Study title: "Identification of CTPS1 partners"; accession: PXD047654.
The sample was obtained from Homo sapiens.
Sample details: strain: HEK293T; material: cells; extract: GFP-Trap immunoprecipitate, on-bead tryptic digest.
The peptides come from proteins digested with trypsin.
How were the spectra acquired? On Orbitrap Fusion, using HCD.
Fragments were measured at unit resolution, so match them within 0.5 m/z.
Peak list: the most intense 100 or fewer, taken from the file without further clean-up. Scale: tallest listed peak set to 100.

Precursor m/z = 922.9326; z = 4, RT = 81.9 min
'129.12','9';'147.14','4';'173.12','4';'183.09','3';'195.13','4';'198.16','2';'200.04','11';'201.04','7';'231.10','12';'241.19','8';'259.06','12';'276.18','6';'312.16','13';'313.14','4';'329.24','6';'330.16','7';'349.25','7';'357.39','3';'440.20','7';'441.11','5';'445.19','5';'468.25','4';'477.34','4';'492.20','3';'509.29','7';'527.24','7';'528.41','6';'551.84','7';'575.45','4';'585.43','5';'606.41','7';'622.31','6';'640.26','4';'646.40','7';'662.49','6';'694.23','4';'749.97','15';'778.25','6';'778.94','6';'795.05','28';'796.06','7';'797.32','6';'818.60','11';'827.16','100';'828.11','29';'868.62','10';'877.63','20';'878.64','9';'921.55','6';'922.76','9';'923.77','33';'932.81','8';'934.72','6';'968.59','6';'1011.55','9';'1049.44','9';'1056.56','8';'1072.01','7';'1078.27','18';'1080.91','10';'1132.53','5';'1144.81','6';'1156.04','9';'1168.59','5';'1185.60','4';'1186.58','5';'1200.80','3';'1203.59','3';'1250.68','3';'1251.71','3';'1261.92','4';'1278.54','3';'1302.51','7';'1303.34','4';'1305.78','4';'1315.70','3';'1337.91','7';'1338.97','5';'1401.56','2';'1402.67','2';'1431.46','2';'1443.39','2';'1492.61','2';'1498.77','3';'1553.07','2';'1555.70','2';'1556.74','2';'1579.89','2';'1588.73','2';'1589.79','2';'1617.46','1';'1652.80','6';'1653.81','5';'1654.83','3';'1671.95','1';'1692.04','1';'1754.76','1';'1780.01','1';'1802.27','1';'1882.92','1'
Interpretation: EEAQSLEDLAGFKELFQTPGPSEESM(+15.99)TDEKTTK
Certainty: 0.99
Calculated mass: 3687.6985 Da | Matched intensity: 45% | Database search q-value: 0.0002 | Protein match: Proliferation marker protein Ki-67 (MKI67, P46013) | Protein positions: 1094-1126 | Species: Homo sapiens | Neutral mass: 3687.701 Da | Order not fixed by the main ion series: S5-L6, E7-L9, A10-Q17, S22-E23, S25-D28
Peaks accounted for:
129.12: y1-H2O
147.14: y1
231.10: a2 or y2-NH3
241.19: b2-H2O
259.06: b2
312.16: b3-H2O
330.16: b3
349.25: y3
440.20: b4-H2O
477.34: y4
527.24: b5-H2O
606.41: y5
640.26: b6-H2O
749.97: y13²⁺
827.16: y15²⁺
868.62: y23³⁺ or y16-H2O²⁺
877.63: y16²⁺
968.59: b17²⁺
1011.55: y27³⁺
1056.56: y9
1078.27: y29³⁺
1144.81: b21²⁺
1168.59: y10-NH3
1185.60: y10
1337.91: y24²⁺
1498.77: y13
1555.70: y14
1556.74: y14 isotope
1652.80: y15
1653.81: y15 isotope